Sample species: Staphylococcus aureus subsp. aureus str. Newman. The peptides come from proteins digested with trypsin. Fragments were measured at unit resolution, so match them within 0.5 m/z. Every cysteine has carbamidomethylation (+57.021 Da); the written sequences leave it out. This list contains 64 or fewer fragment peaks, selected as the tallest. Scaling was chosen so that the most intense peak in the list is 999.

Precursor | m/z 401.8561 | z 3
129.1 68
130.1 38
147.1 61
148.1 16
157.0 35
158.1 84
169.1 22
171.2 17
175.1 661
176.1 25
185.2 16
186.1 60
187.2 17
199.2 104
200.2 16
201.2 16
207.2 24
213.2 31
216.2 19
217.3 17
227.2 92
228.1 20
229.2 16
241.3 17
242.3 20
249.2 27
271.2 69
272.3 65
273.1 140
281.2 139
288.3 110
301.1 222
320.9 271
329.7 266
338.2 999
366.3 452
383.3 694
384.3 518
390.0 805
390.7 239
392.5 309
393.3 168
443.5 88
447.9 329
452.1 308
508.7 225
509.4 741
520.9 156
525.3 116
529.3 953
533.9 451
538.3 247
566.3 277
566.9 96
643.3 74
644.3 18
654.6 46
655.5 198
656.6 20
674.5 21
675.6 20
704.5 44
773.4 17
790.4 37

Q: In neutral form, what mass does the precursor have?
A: Evaluating 3 × (m/z − 1.00728) gives 1202.546 Da.

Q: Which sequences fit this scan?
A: HYLDNHNYK (99%)

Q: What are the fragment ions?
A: {"y1": 147.1, "y4++": 281.2, "y5++": 338.2, "y6": 790.4, "y7++": 452.1, "y8++": 533.9, "b2": 301.1, "b5": 643.3, "b6++": 390.7, "b7++": 447.9, "y1-H2O": 129.1, "a2": 273.1, "b8++ or b4": 529.3, "b5 M+1": 644.3}

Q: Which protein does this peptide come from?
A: Probable quinol oxidase subunit 1 (qoxB, Q99V37), residues 570 to 578.

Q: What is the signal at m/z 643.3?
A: The m/z 643.3 peak is b5, meaning the first 5 residues (HYLDN), charge 1+.

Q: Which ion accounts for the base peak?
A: The peak at m/z 338.2 is y5++: the last 5 residues (NHNYK), charge 2+.